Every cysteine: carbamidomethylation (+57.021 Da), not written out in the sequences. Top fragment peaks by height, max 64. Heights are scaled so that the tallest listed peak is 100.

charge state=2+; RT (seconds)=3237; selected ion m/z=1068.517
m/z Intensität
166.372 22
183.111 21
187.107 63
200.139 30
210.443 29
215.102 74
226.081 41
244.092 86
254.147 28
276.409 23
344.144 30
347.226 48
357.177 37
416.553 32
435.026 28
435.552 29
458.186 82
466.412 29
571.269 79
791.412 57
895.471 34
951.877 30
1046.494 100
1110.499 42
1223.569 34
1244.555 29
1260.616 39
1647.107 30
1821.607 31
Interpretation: DVENILQTLGM(ox)DLTDDSIK
Certainty: probable, 90%
Modified residues: oxidation on M11
Monoisotopic mass: 2135.0304 Da
Explained intensity: 63%
Taxon: Flavobacterium johnsoniae
Measured neutral mass: 2135.019 Da
Peak identities: [(187.107, "a2"), (215.102, "b2"), (226.081, "internal EN-H2O"), (244.092, "internal EN"), (344.144, "b3"), (347.226, "y3"), (357.177, "internal ENI"), (458.186, "b4"), (571.269, "b5"), (791.412, "y7"), (1046.494, "y10-CH4SO"), (1110.499, "y10"), (1223.569, "y11")]

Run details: Sample from Flavobacterium johnsoniae UW101. Conditions of this sample: strain: UW101; material: soluble fraction; extract: SDS-PAGE gel bands, trypsin digest. Proteins were subjected to digestion with trypsin. Acquired on Orbitrap Fusion Lumos.